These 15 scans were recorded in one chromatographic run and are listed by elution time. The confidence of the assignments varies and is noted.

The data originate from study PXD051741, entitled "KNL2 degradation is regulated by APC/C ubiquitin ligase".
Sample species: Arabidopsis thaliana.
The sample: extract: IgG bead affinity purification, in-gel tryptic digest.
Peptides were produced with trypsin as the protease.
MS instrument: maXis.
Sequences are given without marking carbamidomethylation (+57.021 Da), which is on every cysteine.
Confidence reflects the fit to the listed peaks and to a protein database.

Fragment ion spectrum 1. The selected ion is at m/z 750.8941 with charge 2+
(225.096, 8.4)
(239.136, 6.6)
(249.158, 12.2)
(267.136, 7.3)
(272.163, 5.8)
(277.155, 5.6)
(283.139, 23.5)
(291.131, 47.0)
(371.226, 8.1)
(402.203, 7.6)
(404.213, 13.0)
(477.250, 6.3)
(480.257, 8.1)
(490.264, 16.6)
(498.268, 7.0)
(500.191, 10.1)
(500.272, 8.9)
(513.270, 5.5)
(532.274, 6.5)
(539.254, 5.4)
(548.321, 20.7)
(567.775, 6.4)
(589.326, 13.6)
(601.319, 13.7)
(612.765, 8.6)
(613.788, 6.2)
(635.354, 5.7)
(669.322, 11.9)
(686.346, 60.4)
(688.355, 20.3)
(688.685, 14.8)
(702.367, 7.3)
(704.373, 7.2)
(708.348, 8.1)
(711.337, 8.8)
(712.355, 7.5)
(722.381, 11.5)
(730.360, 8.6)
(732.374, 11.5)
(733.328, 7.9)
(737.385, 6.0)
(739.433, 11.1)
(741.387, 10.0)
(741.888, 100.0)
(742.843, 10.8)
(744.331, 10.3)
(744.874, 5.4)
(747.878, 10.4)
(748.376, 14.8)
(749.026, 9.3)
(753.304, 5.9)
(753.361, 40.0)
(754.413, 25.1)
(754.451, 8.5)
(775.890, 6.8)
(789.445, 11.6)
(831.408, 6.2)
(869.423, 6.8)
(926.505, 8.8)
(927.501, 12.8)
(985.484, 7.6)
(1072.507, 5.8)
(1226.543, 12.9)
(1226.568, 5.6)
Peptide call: EGLGFAHTVVSQQK [90%]
Modifications: none; Elemental formula: C66H105N19O21
Ion assignments: 272.163 (a3), 490.264 (y4), 589.326 (y5), 601.319 (y11++), 669.322 (b13-NH3++), 712.355 (b7), 741.888 (precursor-H2O++), 789.445 (y7), 926.505 (y8)

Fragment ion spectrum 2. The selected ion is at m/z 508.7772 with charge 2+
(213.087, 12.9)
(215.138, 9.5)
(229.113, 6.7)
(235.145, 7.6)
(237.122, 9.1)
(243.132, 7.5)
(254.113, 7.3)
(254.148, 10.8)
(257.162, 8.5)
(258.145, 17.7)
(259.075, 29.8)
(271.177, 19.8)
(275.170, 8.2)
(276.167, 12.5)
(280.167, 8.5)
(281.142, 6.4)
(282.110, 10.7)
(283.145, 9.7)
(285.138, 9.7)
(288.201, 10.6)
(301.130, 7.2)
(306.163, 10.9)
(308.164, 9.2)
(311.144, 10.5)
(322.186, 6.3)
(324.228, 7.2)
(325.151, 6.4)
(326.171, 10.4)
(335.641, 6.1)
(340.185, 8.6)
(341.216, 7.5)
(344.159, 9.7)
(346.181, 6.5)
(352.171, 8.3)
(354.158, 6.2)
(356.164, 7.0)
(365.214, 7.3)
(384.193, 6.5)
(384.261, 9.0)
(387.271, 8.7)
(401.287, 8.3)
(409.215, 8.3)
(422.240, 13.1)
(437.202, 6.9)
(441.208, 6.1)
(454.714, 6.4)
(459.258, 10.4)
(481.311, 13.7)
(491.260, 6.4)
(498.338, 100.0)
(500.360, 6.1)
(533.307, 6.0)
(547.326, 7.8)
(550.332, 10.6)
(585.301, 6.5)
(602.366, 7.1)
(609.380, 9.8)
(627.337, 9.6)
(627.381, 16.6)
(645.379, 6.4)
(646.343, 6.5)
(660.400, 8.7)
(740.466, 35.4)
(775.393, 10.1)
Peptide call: EM[Oxidation]LEPLLR [99%]
Modifications: oxidation on M2; Elemental formula: C44H77N11O14S
Ion assignments: 213.087 (b2-CH4SO), 259.075 (b2-H2O), 271.177 (y2-NH3), 288.201 (y2), 324.228 (internal PLL), 326.171 (b3-CH4SO), 340.185 (internal LEP), 384.261 (y3-NH3), 401.287 (y3), 481.311 (y4-NH3), 498.338 (y4), 627.381 (y5), 740.466 (y6)

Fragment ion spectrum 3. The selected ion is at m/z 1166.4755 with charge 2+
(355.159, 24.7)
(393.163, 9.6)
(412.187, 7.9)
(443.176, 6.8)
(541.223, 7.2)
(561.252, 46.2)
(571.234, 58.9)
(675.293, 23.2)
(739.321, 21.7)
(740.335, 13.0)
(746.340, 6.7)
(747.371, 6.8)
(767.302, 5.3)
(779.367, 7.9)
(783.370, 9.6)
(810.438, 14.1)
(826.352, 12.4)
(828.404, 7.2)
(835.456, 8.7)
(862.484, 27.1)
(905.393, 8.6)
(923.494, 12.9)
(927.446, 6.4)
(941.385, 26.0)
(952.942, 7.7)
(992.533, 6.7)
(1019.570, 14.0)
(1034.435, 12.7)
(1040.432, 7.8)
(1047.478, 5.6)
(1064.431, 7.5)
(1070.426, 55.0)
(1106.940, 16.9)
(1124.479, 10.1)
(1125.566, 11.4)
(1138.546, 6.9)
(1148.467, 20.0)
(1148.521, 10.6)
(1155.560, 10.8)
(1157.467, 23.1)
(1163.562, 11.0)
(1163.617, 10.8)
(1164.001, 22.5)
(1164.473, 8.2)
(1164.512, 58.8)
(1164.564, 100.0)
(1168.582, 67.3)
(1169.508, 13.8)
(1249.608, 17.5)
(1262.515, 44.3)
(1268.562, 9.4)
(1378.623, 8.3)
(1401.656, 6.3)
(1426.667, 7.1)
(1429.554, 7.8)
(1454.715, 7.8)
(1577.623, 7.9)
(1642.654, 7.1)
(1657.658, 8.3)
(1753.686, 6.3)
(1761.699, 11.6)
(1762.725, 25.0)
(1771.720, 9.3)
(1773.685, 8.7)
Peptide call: SEPEQPASDEPMETENPAEGST [99%]
Modifications: none; Elemental formula: C93H142N24O44S
Ion assignments: 355.159 (internal PEQ), 393.163 (y4), 443.176 (b4), 561.252 (y6), 571.234 (b5), 675.293 (y7), 739.321 (b7), 826.352 (b8), 905.393 (y9), 941.385 (b9), 1034.435 (y10), 1070.426 (b10), 1157.467 (precursor-H2O++), 1262.515 (y12), 1657.658 (b15), 1753.686 (b16-H2O), 1761.699 (y17), 1771.720 (b16)

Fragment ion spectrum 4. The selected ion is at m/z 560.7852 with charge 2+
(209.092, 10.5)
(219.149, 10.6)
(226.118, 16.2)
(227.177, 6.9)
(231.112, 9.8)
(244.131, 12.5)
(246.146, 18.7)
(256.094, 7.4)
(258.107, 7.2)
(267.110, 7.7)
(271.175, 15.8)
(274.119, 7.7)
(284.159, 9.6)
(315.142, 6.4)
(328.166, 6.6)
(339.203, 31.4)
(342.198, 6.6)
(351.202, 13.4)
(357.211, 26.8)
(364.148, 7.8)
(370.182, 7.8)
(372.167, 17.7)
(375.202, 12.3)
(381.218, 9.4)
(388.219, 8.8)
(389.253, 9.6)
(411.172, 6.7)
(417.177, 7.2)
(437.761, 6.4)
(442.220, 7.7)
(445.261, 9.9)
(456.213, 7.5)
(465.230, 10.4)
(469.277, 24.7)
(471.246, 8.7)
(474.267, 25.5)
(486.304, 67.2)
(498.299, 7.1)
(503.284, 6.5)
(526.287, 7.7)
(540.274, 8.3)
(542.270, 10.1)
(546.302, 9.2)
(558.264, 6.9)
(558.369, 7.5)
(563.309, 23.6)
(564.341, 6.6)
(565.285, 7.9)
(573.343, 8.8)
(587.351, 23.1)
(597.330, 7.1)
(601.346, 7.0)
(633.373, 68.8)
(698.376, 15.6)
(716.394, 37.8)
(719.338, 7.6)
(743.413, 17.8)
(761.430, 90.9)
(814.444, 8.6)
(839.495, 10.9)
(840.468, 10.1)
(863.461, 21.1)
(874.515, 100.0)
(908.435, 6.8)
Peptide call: GAEFEIVEAR [90%]
Modifications: none; Elemental formula: C49H77N13O17
Ion assignments: 258.107 (b3), 375.202 (y3), 474.267 (y4), 587.351 (y5), 716.394 (y6), 863.461 (y7)

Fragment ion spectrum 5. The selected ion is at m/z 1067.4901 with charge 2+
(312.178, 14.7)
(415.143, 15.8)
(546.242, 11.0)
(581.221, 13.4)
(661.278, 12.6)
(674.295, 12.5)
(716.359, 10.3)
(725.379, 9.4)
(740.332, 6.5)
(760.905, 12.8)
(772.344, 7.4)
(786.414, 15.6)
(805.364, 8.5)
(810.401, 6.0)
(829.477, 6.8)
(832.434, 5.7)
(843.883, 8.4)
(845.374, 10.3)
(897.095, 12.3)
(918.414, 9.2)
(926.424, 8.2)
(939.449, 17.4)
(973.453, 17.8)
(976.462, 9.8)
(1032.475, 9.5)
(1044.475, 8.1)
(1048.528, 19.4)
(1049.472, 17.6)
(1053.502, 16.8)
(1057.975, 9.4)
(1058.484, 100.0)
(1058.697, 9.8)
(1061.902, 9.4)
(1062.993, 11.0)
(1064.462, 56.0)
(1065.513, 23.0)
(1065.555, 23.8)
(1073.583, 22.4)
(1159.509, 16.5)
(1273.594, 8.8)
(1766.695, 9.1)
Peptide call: ETSDLQSTLGETTNMDVHR [90%]
Modifications: none; Elemental formula: C85H140N26O36S
Ion assignments: 312.178 (y2), 415.143 (b4-H2O), 546.242 (b5), 674.295 (b6), 973.453 (y8), 1032.475 (b10), 1058.484 (precursor-H2O++), 1159.509 (y10)

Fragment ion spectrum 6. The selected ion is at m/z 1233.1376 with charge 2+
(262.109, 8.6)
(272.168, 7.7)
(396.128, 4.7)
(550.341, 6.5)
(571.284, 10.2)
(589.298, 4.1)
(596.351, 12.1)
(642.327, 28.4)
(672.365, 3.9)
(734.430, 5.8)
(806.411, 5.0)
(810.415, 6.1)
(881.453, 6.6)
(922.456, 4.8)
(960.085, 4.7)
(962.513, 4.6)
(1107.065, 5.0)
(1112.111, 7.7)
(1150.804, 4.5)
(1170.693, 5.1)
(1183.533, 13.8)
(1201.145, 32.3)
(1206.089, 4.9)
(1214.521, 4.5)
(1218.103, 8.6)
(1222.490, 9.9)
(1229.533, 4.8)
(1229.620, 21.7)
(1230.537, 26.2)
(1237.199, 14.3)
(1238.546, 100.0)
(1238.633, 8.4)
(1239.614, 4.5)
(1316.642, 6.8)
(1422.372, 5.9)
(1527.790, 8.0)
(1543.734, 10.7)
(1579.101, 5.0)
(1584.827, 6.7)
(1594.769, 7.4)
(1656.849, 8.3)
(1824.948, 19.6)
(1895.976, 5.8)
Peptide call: M[Oxidation]PQVVAPAAGPIGFTPM[Oxidation]ATPGVAPR [90%]
Modifications: oxidation on M1 and oxidation on M17; Elemental formula: C110H177N29O31S2
Ion assignments: 272.168 (y2), 571.284 (b5), 596.351 (y6), 642.327 (b6), 810.415 (b8), 881.453 (b9), 1527.790 (y15), 1584.827 (y16)

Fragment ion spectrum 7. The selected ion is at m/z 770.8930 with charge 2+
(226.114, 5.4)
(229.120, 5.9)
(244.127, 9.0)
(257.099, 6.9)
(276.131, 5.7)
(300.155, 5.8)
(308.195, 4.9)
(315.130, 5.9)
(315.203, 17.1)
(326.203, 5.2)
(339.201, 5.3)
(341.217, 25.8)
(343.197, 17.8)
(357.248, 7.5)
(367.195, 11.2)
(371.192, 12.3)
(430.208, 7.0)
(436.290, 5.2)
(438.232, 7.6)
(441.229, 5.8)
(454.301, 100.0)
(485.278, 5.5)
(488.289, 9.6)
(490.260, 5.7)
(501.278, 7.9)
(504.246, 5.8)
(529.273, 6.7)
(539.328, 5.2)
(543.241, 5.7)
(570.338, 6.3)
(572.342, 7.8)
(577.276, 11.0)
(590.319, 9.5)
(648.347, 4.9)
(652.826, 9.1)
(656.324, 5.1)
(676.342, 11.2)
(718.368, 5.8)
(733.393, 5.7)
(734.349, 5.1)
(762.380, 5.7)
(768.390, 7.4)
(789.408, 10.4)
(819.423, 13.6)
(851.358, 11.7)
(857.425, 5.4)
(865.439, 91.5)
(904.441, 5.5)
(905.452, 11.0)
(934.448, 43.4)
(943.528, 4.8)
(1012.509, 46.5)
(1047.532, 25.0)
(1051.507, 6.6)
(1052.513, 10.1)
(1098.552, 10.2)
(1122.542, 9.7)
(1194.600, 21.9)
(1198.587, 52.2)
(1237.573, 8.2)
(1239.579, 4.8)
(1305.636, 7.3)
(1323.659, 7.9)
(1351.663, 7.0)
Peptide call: VSGVWFPYTTVER [90%]
Modifications: none; Elemental formula: C73H105N17O20
Ion assignments: 226.114 (b3-H2O), 244.127 (b3), 315.203 (a4), 343.197 (b4), 430.208 (internal SGVW), 501.278 (a5), 529.273 (b5), 648.347 (a6), 676.342 (b6), 762.380 (precursor-NH3++), 768.390 (y6), 865.439 (y7), 1012.509 (y8), 1198.587 (y9)

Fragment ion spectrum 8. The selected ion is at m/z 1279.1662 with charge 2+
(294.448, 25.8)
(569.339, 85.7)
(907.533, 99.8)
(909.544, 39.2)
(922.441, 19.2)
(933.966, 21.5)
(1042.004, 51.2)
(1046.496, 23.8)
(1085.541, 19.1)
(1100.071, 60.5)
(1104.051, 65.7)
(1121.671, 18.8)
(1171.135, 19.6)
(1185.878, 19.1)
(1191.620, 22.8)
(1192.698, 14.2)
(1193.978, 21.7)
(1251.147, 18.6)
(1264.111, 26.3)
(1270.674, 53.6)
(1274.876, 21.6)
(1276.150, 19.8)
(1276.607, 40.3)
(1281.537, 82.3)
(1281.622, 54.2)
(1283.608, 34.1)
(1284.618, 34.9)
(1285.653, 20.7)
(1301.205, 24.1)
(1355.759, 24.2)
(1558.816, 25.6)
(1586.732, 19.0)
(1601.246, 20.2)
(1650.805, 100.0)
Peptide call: TSGLPSQTSGAGSAYATLPQLPLSPR [60%]; something else [40%]
Ion assignments: 569.339 (y5), 907.533 (y8), 1100.071 (y22++), 1121.671 (y10), 1192.698 (y11), 1270.674 (precursor-NH3++), 1355.759 (y12), 1650.805 (b18)

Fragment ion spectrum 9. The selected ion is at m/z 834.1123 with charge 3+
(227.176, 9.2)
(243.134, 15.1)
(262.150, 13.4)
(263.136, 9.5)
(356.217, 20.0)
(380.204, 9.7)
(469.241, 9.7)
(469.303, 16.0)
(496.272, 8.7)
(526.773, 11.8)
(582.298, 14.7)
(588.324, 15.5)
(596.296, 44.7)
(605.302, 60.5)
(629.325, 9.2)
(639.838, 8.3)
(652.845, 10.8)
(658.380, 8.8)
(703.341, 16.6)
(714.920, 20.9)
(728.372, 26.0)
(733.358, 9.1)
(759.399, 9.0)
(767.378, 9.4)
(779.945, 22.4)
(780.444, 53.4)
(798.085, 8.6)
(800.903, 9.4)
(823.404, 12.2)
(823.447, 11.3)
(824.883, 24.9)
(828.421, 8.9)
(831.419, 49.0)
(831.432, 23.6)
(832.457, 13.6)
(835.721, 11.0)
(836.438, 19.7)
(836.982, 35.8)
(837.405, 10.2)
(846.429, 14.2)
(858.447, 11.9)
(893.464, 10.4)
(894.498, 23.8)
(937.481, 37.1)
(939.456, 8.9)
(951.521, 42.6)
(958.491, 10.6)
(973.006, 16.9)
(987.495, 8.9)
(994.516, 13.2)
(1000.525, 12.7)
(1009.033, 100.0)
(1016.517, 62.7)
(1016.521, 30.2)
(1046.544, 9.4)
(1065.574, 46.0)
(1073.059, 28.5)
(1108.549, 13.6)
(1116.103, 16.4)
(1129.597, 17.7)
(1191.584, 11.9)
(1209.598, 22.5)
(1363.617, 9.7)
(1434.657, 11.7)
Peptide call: IELLSASAFLPNEKPNSSQLWR [90%]
Modifications: none; Elemental formula: C113H178N30O34
Ion assignments: 243.134 (b2), 356.217 (b3), 469.241 (internal PNEK), 469.303 (b4), 728.372 (y12++), 858.447 (y14++), 937.481 (y16++), 973.006 (y17++), 987.495 (y8), 1016.517 (y18++), 1073.059 (y19++), 1129.597 (y20++)

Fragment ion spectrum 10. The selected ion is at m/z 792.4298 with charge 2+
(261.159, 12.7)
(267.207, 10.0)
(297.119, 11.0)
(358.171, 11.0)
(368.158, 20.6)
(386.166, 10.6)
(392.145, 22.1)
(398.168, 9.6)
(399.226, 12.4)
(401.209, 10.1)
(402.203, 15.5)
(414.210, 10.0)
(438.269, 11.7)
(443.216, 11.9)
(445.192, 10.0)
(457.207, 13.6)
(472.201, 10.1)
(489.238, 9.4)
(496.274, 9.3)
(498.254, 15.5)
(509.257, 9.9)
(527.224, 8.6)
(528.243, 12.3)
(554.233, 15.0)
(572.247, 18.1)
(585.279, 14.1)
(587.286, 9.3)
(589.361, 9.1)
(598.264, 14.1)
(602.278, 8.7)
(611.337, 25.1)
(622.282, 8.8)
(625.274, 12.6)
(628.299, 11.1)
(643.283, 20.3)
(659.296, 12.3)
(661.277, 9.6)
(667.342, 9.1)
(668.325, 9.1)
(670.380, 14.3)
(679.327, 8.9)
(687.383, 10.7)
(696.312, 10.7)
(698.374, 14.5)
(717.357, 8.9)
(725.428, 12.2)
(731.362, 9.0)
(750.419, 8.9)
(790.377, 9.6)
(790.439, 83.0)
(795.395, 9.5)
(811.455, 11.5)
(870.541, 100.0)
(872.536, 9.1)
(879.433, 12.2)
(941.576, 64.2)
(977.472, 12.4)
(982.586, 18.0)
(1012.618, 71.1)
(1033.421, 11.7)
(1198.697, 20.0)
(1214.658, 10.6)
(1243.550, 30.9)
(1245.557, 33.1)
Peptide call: EGGAAWAAPLASITIR [90%]
Modifications: none; Elemental formula: C71H114N20O21
Ion assignments: 297.119 (b4-H2O), 358.171 (a5), 368.158 (b5-H2O), 386.166 (b5), 554.233 (b6-H2O), 572.247 (b6), 589.361 (y5), 625.274 (b7-H2O), 643.283 (b7), 696.312 (b8-H2O), 870.541 (y8), 941.576 (y9), 1012.618 (y10), 1198.697 (y11)

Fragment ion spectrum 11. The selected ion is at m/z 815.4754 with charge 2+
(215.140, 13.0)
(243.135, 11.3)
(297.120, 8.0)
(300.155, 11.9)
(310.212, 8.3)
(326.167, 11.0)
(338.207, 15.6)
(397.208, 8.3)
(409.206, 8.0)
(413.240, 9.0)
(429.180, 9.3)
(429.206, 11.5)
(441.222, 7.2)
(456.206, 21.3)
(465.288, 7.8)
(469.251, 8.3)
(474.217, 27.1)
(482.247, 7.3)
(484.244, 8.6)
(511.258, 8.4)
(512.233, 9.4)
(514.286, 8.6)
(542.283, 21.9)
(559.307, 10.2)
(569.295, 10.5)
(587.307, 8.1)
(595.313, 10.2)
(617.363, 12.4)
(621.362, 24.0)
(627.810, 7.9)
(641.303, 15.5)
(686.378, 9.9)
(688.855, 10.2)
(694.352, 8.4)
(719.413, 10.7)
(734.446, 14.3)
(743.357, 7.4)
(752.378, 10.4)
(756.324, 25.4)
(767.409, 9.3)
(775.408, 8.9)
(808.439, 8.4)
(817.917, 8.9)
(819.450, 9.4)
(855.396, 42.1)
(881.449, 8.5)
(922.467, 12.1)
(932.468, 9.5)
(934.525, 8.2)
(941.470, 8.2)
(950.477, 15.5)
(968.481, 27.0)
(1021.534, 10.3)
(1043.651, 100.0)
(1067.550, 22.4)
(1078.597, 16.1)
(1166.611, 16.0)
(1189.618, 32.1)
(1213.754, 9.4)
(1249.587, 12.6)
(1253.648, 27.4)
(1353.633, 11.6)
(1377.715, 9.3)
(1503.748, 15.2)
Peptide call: ISSEGLPVILPYITK [90%]
Modifications: none; Elemental formula: C77H128N16O22
Ion assignments: 300.155 (internal EGL), 310.212 (internal LPV), 397.208 (internal EGLP), 456.206 (b5-H2O), 465.288 (y8-NH3++), 474.217 (b5), 559.307 (a6), 569.295 (b6-H2O), 587.307 (b6), 621.362 (y5), 734.446 (y6), 1043.651 (y9), 1213.754 (y11)
Likely also present: ELLGEPDLASYSVVIVDEAHER, 3+, precursor 814.41. Ions: 243.135 (b2), 413.240 (b4), 441.222 (y3), 542.283 (b5), 641.303 (y5), 756.324 (y6), 855.396 (y7), 968.481 (y8), 1067.550 (y9), 1166.611 (y10), 1253.648 (y11), 1503.748 (y13)

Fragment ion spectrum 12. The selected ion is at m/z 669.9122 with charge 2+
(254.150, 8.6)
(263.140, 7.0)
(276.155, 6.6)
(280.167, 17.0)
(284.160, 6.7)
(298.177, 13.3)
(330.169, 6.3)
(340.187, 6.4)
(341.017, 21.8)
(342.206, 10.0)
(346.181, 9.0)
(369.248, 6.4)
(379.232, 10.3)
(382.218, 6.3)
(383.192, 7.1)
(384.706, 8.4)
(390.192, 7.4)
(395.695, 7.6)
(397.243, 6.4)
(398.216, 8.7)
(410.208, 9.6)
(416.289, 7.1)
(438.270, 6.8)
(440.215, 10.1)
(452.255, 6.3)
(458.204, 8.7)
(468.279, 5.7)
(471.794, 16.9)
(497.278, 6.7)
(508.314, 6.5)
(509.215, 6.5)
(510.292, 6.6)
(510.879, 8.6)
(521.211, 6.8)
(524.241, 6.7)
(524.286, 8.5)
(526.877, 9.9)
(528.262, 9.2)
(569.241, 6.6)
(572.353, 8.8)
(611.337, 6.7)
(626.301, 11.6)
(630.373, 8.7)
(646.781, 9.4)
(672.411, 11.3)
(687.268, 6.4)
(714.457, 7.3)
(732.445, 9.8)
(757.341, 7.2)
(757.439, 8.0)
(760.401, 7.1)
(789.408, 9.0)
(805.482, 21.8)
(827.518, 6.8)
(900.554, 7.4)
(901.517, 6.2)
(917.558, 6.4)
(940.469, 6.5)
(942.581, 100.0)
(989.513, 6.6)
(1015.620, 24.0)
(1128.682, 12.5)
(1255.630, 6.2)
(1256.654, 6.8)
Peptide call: LPSVPLILSMLR [90%]
Modifications: none; Elemental formula: C62H111N15O15S
Ion assignments: 280.167 (b3-H2O), 284.160 (internal PSV), 298.177 (b3), 369.248 (a4), 379.232 (b4-H2O), 397.243 (b4), 471.794 (y8++), 732.445 (y6), 827.518 (y7-H2O), 942.581 (y8), 1128.682 (y10)

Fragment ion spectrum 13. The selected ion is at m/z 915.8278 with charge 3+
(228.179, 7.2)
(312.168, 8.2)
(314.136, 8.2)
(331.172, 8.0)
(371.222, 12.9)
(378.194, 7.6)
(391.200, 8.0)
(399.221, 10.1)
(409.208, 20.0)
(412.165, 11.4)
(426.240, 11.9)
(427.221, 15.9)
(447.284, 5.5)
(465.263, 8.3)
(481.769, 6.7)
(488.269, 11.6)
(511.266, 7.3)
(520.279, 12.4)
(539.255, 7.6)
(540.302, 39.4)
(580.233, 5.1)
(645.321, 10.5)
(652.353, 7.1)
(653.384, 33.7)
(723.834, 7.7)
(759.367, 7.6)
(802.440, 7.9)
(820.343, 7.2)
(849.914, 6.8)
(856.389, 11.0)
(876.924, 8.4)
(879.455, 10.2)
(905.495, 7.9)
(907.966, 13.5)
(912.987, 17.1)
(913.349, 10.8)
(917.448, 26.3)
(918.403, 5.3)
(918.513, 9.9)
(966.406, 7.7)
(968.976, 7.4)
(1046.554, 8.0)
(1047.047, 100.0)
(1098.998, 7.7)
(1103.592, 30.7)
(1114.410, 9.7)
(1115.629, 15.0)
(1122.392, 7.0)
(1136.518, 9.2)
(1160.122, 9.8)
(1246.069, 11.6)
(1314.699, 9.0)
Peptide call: DPTILLPNQSDDISHLALDIGGSLIK [60%]; something else [40%]
Ion assignments: 314.136 (b3), 399.221 (a4), 409.208 (b4-H2O), 427.221 (b4), 540.302 (b5), 653.384 (b6), 1047.047 (y20++), 1103.592 (y21++), 1160.122 (y22++)

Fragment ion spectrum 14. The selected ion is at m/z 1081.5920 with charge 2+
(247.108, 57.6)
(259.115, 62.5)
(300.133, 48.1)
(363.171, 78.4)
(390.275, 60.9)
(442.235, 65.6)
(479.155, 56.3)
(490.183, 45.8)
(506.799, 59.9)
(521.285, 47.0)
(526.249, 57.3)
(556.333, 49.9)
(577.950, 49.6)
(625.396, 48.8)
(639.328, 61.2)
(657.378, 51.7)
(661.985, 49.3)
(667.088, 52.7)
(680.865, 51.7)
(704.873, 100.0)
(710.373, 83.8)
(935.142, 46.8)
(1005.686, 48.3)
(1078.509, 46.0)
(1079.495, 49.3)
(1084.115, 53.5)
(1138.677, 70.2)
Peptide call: TPTPEIAPLFFEAVEILFK [60%]; something else [40%]
Ion assignments: 526.249 (b5), 639.328 (b6), 710.373 (b7)

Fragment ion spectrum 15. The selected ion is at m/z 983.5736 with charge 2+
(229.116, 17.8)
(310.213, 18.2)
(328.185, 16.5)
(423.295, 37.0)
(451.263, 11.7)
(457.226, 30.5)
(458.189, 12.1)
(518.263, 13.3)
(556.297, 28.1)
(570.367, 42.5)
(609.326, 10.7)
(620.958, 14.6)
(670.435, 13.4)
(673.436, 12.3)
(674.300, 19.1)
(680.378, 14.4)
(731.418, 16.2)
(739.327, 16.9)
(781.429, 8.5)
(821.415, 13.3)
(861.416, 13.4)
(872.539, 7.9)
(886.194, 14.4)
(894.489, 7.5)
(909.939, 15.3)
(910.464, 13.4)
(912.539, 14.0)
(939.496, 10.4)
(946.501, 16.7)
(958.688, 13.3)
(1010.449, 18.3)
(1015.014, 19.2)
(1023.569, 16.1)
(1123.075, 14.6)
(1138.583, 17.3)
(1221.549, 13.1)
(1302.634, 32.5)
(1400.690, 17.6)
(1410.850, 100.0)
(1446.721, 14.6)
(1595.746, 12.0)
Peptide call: DLVEVPAAVLSSLEVILAK [90%]
Modifications: none; Elemental formula: C90H156N20O28
Ion assignments: 229.116 (b2), 328.185 (b3), 457.226 (b4), 556.297 (b5), 872.539 (y8), 894.489 (b9), 1410.850 (y14)